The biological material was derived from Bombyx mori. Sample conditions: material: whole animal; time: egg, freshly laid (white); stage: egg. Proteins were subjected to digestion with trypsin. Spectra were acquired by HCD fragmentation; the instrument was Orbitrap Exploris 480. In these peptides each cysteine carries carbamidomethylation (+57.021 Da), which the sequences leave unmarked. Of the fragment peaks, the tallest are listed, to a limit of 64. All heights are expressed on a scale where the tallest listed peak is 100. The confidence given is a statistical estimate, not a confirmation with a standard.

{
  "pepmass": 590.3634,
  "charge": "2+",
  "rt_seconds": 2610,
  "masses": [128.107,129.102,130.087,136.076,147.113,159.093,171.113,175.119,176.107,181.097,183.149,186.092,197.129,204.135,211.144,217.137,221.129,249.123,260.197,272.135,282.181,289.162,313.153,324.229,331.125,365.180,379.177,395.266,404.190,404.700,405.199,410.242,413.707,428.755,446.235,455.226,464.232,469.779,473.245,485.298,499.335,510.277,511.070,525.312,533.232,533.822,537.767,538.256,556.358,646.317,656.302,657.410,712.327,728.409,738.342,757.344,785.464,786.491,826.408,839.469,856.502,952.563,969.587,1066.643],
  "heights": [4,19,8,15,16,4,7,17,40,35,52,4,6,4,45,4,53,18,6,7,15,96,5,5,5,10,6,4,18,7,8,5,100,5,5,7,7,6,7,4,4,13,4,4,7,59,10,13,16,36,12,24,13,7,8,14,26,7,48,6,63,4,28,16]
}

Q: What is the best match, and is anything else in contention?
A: {"IPIAQTGPVRK": 0.99}

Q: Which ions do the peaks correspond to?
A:
y1 147.113
y4 499.335
y5 556.358
y6 657.410
y7 785.464
y8 856.502
y8(2+) 428.755
y9 969.587
y9(2+) 485.298
y10 1066.643
y10(2+) 533.822
b2 211.144
b3 324.229
b4 395.266
y1-H2O 129.102
y1-NH3 130.087
y8-NH3 839.469
y9-NH3 952.563
y10-NH3(2+) 525.312
a2 183.149
internal-PIA 282.181
internal-PIAQ 410.242

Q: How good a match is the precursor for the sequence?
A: The theoretical m/z is 590.3640, which gives an error of -1.1 ppm.

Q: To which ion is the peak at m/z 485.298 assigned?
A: For m/z 485.298, the assignment is y9(2+): the last 9 residues (IAQTGPVRK), charge 2+.

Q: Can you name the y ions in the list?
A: y1, y4, y5, y6, y7, y8, y9 and y10.